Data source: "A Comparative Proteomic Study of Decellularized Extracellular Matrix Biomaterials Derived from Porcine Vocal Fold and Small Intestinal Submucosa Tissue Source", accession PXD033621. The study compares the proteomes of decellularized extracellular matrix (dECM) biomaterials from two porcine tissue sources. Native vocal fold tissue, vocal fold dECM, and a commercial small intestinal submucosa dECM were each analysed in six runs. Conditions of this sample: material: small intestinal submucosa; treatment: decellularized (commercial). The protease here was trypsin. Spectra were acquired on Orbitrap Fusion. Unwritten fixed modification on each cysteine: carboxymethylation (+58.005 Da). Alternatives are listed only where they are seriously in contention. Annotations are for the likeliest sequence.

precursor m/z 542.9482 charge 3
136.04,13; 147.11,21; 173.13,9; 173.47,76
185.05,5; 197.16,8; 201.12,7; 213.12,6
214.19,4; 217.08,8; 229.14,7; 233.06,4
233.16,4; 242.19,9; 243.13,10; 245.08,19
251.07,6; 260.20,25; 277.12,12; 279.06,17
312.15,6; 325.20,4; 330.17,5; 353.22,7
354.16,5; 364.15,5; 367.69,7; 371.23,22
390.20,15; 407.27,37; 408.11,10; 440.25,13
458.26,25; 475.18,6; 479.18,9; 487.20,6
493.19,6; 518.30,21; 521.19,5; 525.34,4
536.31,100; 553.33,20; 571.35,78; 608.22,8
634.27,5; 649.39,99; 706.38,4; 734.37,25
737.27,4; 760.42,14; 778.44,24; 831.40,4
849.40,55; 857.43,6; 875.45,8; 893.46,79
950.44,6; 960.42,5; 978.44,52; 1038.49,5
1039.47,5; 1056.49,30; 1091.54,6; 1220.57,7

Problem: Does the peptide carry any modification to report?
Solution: Yes. Modification entry: dioxidation on M6.

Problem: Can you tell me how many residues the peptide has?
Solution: Residues: 13.

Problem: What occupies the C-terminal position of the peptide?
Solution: It is lysine (K).

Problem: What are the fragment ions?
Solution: 147.11 -> y1 +K, 260.20 -> y2 +L, 407.27 -> y3 +F, 536.31 -> y4 +E, 649.39 -> y5 +I, 325.20 -> y5 2+, 778.44 -> y6 +E, 893.46 -> y7 +D, 1056.49 -> y8 +M[Dioxidation], 242.19 -> b2 +KI, 371.23 -> b3 +E, 458.26 -> b4 +S, 571.35 -> b5 +L, 734.37 -> b6 +M[Dioxidation], 367.69 -> b6 2+, 849.40 -> b7 +D, 978.44 -> b8 +E, 1091.54 -> b9 +I, 1220.57 -> b10 +E, 518.30 -> y4-H2O, 760.42 -> y6-H2O, 875.45 -> y7-H2O, 1038.49 -> y8-H2O, 353.22 -> b3-H2O, 440.25 -> b4-H2O, 553.33 -> b5-H2O, 831.40 -> b7-H2O, 960.42 -> b8-H2O, 214.19 -> a2, 706.38 -> a6, 173.13 -> internal SL-CO, 201.12 -> internal SL, 217.08 -> internal ES, 243.13 -> internal IE, 245.08 -> internal DE, 251.07 -> internal M[Dioxidation]D-CO, 277.12 -> internal EF, 279.06 -> internal M[Dioxidation]D, 312.15 -> internal IES-H2O, 330.17 -> internal IES, 364.15 -> internal SLM[Dioxidation], 390.20 -> internal IEF, 408.11 -> internal M[Dioxidation]DE, 479.18 -> internal SLM[Dioxidation]D, 487.20 -> internal DEIE, 493.19 -> internal ESLM[Dioxidation], 521.19 -> internal LM[Dioxidation]DE

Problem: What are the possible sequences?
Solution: KIESLM[Dioxidation]DEIEFLK [very likely, 90%]